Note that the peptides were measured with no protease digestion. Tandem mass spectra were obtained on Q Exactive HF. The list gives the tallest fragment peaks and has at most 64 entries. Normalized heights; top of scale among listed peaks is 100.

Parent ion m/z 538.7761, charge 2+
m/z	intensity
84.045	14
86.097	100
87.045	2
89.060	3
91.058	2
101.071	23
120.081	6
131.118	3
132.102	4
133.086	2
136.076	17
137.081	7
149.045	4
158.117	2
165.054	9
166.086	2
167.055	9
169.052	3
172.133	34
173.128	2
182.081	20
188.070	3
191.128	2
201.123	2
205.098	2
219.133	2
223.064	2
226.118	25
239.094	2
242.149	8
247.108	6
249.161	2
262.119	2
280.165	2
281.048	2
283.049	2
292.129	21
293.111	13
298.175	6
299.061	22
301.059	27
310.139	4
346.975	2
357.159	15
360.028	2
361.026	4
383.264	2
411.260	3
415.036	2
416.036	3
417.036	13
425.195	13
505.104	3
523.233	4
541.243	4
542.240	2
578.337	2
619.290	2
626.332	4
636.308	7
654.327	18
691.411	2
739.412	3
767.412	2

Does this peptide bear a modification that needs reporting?
The answer is no.

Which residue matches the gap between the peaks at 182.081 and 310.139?
The interval measures 128.058 and matches glutamine (Q), residue mass 128.059.

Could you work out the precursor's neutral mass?
By the relation M = (m/z − 1.00728) × 2, M is 1075.538 Da.

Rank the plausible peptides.
- PQMPSLLQY: 0.99

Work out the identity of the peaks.
| m/z | ion |
|---|---|
| 84.045 | imm(Q-NH3) |
| 86.097 | imm(L/I) |
| 101.071 | imm(Q) |
| 136.076 | imm(Y) |
| 173.128 | internal SL-CO |
| 182.081 | y1 |
| 201.123 | internal SL |
| 226.118 | b2 |
| 242.149 | internal LQ |
| 280.165 | internal PSL-H2O |
| 292.129 | y2-H2O |
| 293.111 | y2-NH3 |
| 298.175 | internal PSL |
| 310.139 | y2 |
| 357.159 | b3 |
| 411.260 | internal PSLL |
| 523.233 | b5-H2O |
| 541.243 | b5 |
| 626.332 | a6 |
| 654.327 | b6 |
| 739.412 | a7 |
| 767.412 | b7 |

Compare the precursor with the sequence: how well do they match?
The calculated m/z equals 538.7759; accordingly, the error equals +0.4 ppm.

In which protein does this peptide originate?
General transcription factor IIH subunit 3 (GTF2H3, Q13889), residues 218 to 226.